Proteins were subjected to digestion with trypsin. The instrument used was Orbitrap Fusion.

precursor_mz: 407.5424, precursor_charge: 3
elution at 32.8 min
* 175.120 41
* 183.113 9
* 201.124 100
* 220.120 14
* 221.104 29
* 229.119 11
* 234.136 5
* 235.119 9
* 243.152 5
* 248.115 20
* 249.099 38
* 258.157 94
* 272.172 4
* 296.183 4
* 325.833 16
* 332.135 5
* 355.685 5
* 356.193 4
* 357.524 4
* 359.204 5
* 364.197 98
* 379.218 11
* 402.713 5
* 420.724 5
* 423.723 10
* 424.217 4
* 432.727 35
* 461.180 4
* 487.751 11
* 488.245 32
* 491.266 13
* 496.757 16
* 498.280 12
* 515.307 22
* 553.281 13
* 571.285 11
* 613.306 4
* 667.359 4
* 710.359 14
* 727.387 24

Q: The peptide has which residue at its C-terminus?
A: R = arginine.

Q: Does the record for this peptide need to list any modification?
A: Negative.

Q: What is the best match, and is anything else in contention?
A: DLQHPDSPRR, very strong, 99%

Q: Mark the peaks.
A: [(201.12, "a2+"), (364.20, "y6++"), (258.16, "y4++"), (175.12, "y1+"), (432.73, "y7++"), (488.25, "y8-NH3++"), (727.39, "y6+"), (515.31, "y4+"), (496.76, "y8++"), (710.36, "y6-NH3+"), (498.28, "y4-NH3+"), (487.75, "y8-H2O++"), (229.12, "b2+"), (423.72, "y7-H2O++"), (235.12, "HP internal"), (355.69, "y6-NH3++"), (424.22, "y7-NH3++"), (613.31, "y5-NH3+")]

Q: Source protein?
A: Uncharacterized protein (SPO2724, Q5LPX2, Ruegeria pomeroyi), residues 41 to 50.

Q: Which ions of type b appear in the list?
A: b2.

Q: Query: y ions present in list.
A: y1, y4, y6, y7 and y8.

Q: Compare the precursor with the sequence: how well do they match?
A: The calculated m/z comes out at 407.5425, for an error of -0.3 ppm.